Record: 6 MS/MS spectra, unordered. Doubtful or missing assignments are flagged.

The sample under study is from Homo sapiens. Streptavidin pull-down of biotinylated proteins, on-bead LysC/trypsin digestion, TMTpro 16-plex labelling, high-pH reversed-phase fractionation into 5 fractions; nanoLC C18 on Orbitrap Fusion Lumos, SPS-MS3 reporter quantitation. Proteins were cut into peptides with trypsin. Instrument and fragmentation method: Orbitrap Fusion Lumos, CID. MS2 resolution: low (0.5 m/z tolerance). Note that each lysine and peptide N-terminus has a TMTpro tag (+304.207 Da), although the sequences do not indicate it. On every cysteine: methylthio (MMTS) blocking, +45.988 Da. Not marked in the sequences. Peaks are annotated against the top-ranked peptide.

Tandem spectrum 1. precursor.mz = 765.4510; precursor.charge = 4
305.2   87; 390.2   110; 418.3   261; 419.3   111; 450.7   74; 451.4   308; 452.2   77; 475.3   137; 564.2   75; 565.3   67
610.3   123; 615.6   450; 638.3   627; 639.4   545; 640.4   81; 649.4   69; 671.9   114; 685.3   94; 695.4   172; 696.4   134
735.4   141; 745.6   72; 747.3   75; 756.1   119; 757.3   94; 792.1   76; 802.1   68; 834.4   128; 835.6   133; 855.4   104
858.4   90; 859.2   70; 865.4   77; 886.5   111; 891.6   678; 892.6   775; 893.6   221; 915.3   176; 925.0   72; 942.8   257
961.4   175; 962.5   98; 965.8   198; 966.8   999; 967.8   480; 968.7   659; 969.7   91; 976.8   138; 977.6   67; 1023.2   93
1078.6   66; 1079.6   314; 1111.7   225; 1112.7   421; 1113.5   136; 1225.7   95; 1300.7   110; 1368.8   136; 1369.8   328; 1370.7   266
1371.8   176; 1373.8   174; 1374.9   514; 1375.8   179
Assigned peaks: 450.7 is b2^2, 610.3 is y5-18 or y14^3, 615.6 is b5^2, 671.9 is b6^2, 685.3 is y6, 735.4 is b11^3, 792.1 is b13^3, 802.1 is y12^2, 855.4 is y8, 858.4 is y13^2 or y18-18^3, 886.5 is b16^3, 915.3 is y14^2, 1023.2 is y16^2, 1079.6 is y17^2
Candidates, best first:
1. YKITDIIGKEEGIGPENLR isolated at M+1 (0.99)
Calculated mass: 3056.7692 Da | Bonds covered: 8 of 18 | Residues the ladder does not order: Y1-K2, T4-D5, G8-E11, G12-I13, G14-E16, N17-R19

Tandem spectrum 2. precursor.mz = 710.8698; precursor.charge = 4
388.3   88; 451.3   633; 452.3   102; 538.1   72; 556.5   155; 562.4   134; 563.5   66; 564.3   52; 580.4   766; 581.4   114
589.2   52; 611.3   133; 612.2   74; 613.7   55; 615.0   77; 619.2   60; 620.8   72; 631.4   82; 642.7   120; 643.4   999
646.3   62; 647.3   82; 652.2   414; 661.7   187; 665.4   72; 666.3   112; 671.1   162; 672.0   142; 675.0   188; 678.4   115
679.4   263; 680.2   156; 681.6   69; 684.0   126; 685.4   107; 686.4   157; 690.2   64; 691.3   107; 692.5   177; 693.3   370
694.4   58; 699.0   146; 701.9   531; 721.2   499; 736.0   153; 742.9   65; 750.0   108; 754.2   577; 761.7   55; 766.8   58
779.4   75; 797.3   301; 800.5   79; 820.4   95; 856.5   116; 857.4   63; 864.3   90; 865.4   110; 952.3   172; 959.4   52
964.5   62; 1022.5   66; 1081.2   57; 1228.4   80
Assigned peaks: 451.3 is y1, 452.3 is y1 13C, 556.5 is y4^2, 562.4 is y2-18, 563.5 is y2-18 13C, 580.4 is y2, 581.4 is y2 13C, 615.0 is b8^2, 619.2 is y10^3, 620.8 is y5^2, 679.4 is y3, 685.4 is y6^2, 736.0 is b10^2, 750.0 is y7^2, 800.5 is b11^2, 856.5 is b5, 857.4 is b5 13C, 864.3 is y9^2, 1081.2 is b13^2, 1228.4 is b8
Candidates, best first:
1. CTTEAEQDIEEEKVEK isolated at M+1 (0.99)
Calculated mass: 2838.4449 Da | Bonds covered: 11 of 15 | Residues the ladder does not order: C1-A5

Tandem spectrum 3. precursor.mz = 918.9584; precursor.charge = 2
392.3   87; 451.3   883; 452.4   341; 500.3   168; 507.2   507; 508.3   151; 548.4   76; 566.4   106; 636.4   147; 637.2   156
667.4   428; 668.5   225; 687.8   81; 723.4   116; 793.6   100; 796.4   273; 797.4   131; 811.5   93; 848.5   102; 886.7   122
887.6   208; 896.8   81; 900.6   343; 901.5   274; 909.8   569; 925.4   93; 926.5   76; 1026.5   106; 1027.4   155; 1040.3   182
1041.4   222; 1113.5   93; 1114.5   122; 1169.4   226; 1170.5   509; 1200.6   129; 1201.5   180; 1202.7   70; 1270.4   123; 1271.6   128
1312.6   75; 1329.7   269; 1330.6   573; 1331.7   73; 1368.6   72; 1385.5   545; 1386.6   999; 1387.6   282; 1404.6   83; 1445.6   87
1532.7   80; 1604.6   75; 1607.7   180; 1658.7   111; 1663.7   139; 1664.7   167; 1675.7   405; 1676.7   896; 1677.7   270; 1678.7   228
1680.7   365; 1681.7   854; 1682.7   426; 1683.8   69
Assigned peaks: 392.3 is b1, 451.3 is y1, 452.4 is y1 13C, 507.2 is b2, 508.3 is b2 13C, 566.4 is y2, 636.4 is b3, 667.4 is y3, 668.5 is y3 13C, 723.4 is b4, 796.4 is y4, 797.4 is y4 13C, 909.8 is prec-18^2, 925.4 is y5, 1026.5 is y6, 1113.5 is y7, 1169.4 is b8, 1200.6 is y8, 1270.4 is b9, 1312.6 is y9-17, 1329.7 is y9, 1368.6 is b10-17, 1385.5 is b10
Candidates, best first:
1. SDESSTEETDK isolated at M+1 (0.99)
Calculated mass: 1834.8929 Da | Bonds covered: 10 of 10 | Residues the ladder does not order: none

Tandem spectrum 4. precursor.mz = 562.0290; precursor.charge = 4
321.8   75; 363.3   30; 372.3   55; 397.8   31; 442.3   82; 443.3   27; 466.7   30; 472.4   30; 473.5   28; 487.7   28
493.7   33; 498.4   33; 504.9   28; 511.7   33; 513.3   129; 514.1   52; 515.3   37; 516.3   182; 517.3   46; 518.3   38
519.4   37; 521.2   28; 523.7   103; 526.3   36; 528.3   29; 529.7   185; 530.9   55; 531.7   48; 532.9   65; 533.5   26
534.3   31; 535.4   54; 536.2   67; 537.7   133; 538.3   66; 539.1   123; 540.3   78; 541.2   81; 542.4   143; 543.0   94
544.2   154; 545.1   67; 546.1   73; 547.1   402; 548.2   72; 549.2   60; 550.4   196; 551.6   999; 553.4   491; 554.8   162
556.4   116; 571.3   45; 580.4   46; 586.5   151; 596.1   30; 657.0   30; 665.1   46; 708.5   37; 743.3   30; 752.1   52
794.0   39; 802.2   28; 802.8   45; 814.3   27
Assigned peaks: 442.3 is b1, 443.3 is b1 13C, 513.3 is b2, 537.7 is b7^2, 586.5 is y11^2, 814.3 is y7
Candidates, best first:
1. HAETSSR(cit)GQTASSHEQAR (0.45)
2. HAETSSRGQ(deam)TASSHEQAR (0.25)
3. HAETSSRGQTASSHEQAR isolated at M+1 (0.15)
4. HAETSSRGQTASSHEQ(deam)AR (0.05)

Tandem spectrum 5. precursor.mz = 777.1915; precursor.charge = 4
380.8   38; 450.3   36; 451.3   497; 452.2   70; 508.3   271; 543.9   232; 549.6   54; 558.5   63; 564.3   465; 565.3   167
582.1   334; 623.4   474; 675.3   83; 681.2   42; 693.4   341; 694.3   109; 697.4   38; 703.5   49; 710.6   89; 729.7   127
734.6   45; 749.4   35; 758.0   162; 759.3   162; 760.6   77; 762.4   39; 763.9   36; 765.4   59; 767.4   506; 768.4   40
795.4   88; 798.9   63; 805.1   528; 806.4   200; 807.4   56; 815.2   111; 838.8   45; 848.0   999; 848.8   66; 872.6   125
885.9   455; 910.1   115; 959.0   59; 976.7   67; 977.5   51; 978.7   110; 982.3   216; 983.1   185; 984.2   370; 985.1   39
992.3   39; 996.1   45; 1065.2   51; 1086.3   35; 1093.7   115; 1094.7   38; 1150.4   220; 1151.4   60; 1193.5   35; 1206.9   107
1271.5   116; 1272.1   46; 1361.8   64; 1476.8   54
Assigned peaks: 380.8 is b4^2, 451.3 is y1, 452.2 is y1 13C, 558.5 is b7^2, 564.3 is y2, 565.3 is y2 13C, 582.1 is b12^3, 675.3 is y3-18, 693.4 is y3, 694.3 is y3 13C, 710.6 is b17^3, 729.7 is b18^3 or y12-18^2, 760.6 is b4, 767.4 is b19^3, 805.1 is b20^3, 806.4 is y4, 807.4 is y4 13C, 815.2 is b11^2, 848.0 is b21^3, 872.6 is b12^2, 885.9 is b22^3, 976.7 is y6, 977.5 is y6 13C, 1065.2 is b17^2, 1093.7 is b18^2, 1150.4 is b19^2, 1206.9 is b20^2, 1271.5 is b21^2, 1361.8 is y11, 1476.8 is y12
Candidates, best first:
1. IVSRPEELREDDVGTGAGLLEIK isolated at M+1 (0.85)
2. anything else (0.15)
Calculated mass: 3103.7374 Da | Bonds covered: 10 of 22 | Residues the ladder does not order: I1-R4, P5-E7, L8-D11, V13-A17

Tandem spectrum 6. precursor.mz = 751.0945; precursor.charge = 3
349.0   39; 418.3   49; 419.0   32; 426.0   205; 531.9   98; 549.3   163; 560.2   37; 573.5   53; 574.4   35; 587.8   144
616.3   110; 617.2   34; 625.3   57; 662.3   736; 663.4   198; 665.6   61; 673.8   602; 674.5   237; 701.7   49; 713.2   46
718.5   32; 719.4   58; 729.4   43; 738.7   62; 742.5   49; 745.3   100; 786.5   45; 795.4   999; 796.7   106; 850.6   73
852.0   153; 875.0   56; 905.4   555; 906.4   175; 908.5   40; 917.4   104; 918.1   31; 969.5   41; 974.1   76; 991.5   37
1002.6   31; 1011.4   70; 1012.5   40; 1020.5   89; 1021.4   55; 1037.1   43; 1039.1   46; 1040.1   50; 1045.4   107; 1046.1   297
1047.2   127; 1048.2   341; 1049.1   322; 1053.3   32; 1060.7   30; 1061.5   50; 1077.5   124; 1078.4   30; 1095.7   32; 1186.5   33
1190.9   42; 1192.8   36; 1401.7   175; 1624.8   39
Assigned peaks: 418.3 is b1, 426.0 is b2^2, 549.3 is y4, 616.3 is b6^2, 662.3 is y5, 663.4 is y5 13C, 673.8 is b7^2, 745.3 is prec-18^3, 786.5 is b10-18^2, 795.4 is b10^2, 850.6 is b2, 852.0 is b11^2, 905.4 is y8, 906.4 is y8 13C, 908.5 is y14-18^2, 917.4 is y14^2, 1020.5 is y9, 1021.4 is y9 13C, 1039.1 is b14^2, 1077.5 is y10, 1078.4 is y10 13C, 1401.7 is y13
Candidates, best first:
1. LKPNLGN(deam)GADLPNYR (0.90)
Calculated mass: 2250.2618 Da | Precursor mass error: -0.0 ppm | Bonds covered: 8 of 14 | Residues the ladder does not order: P3-L5, G8-D10, P12-Y14